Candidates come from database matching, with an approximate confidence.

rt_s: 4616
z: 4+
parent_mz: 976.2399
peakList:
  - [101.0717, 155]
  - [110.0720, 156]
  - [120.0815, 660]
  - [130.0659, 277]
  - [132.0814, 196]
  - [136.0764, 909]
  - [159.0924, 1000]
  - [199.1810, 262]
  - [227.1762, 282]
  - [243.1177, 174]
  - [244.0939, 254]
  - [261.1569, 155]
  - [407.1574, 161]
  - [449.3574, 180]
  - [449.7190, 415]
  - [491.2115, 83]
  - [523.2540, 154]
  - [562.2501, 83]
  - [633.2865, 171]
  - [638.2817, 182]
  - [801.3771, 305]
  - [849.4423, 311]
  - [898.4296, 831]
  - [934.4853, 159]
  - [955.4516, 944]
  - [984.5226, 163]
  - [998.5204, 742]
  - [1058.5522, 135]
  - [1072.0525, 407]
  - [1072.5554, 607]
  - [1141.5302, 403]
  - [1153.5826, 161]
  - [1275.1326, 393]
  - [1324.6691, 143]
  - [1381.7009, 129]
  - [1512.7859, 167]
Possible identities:
1) LLLQDTDRFSSHVGGALGQFYQDVLWGPPAAADDNK (confidence 0.90)
PTMs: none
Calculated mass: 3900.9071 Da
Mass error: +6.0 ppm
Bonds covered: 17 of 35
Measured neutral mass: 3900.930 Da
Interpreted peaks: 101.0717: Imm-Q, 110.0720: Imm-H, 120.0815: Imm-F, 136.0764: Imm-Y, 159.0924: Imm-W, 199.1810: a2, 227.1762: b2, 244.0939: internal QD, 261.1569: y2, 407.1574: internal YQD, 449.7190: y9²⁺, 491.2115: y4, 523.2540: internal PPAAAD, 562.2501: y5, 633.2865: y6, 801.3771: y8, 849.4423: b16²⁺, 898.4296: y9, 934.4853: b18²⁺, 955.4516: y10, 998.5204: b19²⁺, 1072.0525: b20²⁺, 1072.5554: b20²⁺+i, 1141.5302: y11, 1153.5826: b21²⁺, 1275.1326: b23²⁺, 1324.6691: b24²⁺, 1512.7859: b13

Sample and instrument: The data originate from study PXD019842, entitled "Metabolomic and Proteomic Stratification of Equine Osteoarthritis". This sample is of Equus caballus origin. Digestion of the proteins employed trypsin. What were the spectra measured on? Q Exactive.